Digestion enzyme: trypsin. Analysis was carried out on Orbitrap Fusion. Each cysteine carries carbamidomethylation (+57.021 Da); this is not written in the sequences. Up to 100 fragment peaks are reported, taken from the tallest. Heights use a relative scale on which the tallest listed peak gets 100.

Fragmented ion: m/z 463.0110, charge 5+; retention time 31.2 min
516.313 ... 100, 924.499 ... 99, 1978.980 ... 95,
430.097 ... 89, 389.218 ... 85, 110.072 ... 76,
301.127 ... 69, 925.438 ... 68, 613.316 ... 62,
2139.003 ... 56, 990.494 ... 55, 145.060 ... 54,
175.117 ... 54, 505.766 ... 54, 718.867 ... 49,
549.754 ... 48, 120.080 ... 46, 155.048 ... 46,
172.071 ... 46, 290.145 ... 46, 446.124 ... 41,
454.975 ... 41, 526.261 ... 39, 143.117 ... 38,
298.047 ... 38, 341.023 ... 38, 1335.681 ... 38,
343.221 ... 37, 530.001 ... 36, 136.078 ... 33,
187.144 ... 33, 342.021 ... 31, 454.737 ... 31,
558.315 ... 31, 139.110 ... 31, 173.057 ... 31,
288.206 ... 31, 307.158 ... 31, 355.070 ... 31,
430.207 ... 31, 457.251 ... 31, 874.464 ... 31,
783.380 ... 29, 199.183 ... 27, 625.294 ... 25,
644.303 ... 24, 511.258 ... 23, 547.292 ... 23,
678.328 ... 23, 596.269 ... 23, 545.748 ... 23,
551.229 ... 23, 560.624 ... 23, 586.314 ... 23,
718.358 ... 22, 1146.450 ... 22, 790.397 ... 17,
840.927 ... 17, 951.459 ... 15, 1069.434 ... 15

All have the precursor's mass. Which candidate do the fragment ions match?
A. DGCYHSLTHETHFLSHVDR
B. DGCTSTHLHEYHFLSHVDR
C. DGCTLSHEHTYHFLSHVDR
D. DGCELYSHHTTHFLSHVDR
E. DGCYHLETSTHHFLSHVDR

Answer: E (DGCYHLETSTHHFLSHVDR).

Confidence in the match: 99%
Fragment assignments: 175.117 is y1 +R | 290.145 is y2 +D | 389.218 is y3 +V | 613.316 is y5 +SH | 307.158 is y5(2+) | 505.766 is y8(2+) +HFL | 1335.681 is y11 +STH | 718.867 is y12(2+) +T | 783.380 is y13(2+) +E | 1978.980 is y16 +YHL | 2139.003 is y17 +C | 173.057 is b2 +DG | 596.269 is y5-17 | 155.048 is b2-18 | 1146.450 is b10-18 | 145.060 is a2 | 110.072 is imm H | 120.080 is imm F | 136.078 is imm Y